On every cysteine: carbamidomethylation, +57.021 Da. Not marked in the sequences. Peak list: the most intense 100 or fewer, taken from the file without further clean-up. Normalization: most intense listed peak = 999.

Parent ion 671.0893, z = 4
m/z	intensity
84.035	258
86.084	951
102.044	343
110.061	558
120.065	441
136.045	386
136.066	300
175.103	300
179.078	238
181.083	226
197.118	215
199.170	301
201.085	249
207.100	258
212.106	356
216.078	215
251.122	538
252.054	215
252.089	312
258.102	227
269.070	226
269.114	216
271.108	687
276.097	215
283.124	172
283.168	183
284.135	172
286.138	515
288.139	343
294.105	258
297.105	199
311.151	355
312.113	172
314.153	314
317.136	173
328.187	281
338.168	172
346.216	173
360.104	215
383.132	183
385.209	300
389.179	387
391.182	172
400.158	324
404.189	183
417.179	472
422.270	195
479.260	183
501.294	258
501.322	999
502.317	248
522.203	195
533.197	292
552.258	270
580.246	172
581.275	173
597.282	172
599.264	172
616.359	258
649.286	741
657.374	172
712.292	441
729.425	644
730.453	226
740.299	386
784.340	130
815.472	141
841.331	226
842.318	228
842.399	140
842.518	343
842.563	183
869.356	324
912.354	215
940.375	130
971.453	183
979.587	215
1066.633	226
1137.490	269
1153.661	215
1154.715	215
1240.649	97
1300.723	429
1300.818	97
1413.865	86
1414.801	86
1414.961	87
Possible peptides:
  MREYCEAGGTILFSSHLLDVVQR	good, 90%
PTMs: only the fixed ones
Chemical formula: C116H185N33O36S2
Theoretical neutral mass: 2680.3101 Da
Explained intensity: 20%
Bond coverage: 11 of 22
Taxon: Bacillus subtilis
Observed mass: 2680.328 Da
Identified fragments:
- 136.066: b2-NH3^2+
- 385.209: y10^3+
- 400.158: b3-NH3
- 501.322: y4
- 580.246: b4
- 616.359: y5
- 729.425: y6
- 740.299: b5
- 842.518: y7
- 940.375: b7
- 979.587: y8
- 1066.633: y9
- 1153.661: y10
- 1300.723: y11

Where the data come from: Material from Bacillus subtilis was analysed. Conditions of this sample: extract: phosphopeptide enrichment. Protease for the digest: trypsin. Mass spectrometer used: TripleTOF 5600.